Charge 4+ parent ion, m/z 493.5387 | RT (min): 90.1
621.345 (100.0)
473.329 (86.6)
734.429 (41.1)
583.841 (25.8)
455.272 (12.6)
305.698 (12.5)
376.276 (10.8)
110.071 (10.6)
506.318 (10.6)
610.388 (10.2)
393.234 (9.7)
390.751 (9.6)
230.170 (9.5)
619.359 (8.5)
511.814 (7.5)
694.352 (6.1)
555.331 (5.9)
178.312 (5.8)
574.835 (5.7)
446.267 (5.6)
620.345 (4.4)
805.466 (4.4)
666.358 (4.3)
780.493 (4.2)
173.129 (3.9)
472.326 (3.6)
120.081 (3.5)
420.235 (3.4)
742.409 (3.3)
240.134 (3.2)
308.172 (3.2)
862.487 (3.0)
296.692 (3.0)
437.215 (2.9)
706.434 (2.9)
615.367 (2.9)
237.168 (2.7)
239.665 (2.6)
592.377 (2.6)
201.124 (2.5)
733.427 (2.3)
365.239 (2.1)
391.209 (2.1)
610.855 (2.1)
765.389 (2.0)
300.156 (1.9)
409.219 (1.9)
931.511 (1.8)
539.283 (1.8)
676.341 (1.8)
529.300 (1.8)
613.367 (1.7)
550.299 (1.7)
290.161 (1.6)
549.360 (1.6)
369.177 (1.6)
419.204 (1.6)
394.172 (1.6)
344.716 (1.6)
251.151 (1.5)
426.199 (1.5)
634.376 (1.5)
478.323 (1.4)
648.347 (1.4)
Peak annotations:
110.071 → imm(H)
173.129 → internal SL-CO
201.124 → internal SL
230.170 → tag ion
237.168 → y2++
251.151 → internal LH
300.156 → internal DLA
305.698 → y3++
308.172 → internal GLH
365.239 → a1+
376.276 → y1+
390.751 → y5++
393.234 → b1+
437.215 → internal EGLH
446.267 → y6-H2O++
455.272 → y6++
473.329 → y2+
478.323 → a2+
506.318 → b2+
511.814 → y7++
555.331 → y8++
574.835 → y9-H2O++
583.841 → y9++
592.377 → y3-H2O+
610.388 → y3+
619.359 → y10++
621.345 → b3+
706.434 → a4+
734.429 → b4+
780.493 → y5+
805.466 → b5+
862.487 → b6+
931.511 → b7-H2O+
Candidate: [+229.1629]-YIDLAGSLEGLHPK[+229.1629]
Conf.: confident
Mods: a TMT 6/10/11-plex tag on the N-terminus and a TMT 6/10/11-plex tag on K14; Elemental formula: C85[13C]8H149N19[15N]2O25; Share of listed intensity explained: 84%; Measured neutral mass: 1970.126 Da

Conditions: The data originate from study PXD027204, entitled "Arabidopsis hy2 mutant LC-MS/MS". Taxonomy: Arabidopsis thaliana. Experimental condition: strain: Col-4; material: seedlings; genotype: wild type; medium: half-strength Murashige and Skoog, 1% sucrose, agar; fraction: 5. Protease: trypsin. Fragmentation by HCD; spectra measured on Orbitrap Fusion Lumos.